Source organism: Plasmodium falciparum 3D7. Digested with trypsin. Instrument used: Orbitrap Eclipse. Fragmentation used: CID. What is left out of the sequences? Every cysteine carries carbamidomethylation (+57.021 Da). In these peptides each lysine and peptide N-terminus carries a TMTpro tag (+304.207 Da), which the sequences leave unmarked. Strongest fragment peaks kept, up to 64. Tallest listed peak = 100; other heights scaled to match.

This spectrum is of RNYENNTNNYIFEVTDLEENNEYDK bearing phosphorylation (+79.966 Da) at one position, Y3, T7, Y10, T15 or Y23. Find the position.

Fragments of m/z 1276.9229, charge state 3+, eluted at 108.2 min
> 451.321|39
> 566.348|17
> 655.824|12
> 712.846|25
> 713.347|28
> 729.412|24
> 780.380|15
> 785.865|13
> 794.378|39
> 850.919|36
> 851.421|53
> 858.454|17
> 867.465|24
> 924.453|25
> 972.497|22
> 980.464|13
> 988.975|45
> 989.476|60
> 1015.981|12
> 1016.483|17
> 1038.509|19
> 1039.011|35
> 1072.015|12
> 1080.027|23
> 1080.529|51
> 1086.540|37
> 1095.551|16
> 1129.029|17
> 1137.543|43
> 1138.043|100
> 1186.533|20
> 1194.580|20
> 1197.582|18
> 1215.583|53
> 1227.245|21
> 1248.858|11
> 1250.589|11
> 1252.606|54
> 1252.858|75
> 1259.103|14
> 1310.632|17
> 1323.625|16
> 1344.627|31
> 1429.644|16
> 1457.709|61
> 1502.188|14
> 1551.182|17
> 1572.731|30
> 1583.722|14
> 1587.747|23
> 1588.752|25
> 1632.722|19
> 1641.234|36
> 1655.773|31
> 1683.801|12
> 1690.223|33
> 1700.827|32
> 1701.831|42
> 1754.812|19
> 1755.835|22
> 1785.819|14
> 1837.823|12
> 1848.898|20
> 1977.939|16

Agreement with b10^2+ at 794.378, b11^2+ at 850.919 and b13^2+ at 988.975 is found for T15 but not for Y10. b10^2+ at 794.378, b11^2+ at 850.919 and b13^2+ at 988.975: consistent with T15, not with T7. A modification at T15 accounts for y6 at 1086.540, y7 at 1215.583 and y9 at 1457.709, whereas one at Y23 does not. Site assignment: T15 (RNYENNTNNYIFEVT(+79.97)DLEENNEYDK).

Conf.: firm, 99%
Matched peaks: 451.32 = y1, 566.35 = y2, 729.41 = y3, 858.45 = y4, 972.50 = y5, 1086.54 = y6, 1215.58 = y7, 1344.63 = y8, 1457.71 = y9, 1572.73 = y10, 867.47 = b4, 1095.55 = b6, 1310.63 = b8, 655.82 = b8^2+, 712.85 = b9^2+, 1587.75 = b10, 794.38 = b10^2+, 1700.83 = b11, 850.92 = b11^2+, 924.45 = b12^2+, 988.98 = b13^2+, 1038.51 = b14^2+, 1186.53 = b16^2+, 1197.58 = y7-H2O, 1655.77 = y11-H3PO4, 1015.98 = y14-H3PO4^2+, 785.87 = b10-NH3^2+, 1683.80 = b11-NH3, 980.46 = b13-NH3^2+, 1080.03 = b15-H3PO4^2+, 1137.54 = b16-H3PO4^2+, 713.35 = b9^2+ M+1, 851.42 = b11^2+ M+1, 989.48 = b13^2+ M+1, 1016.48 = y14-H3PO4^2+ M+1, 1039.01 = b14^2+ M+1, 1080.53 = b15-H3PO4^2+ M+1, 1138.04 = b16-H3PO4^2+ M+1, 1588.75 = b10 M+1, 1701.83 = b11 M+1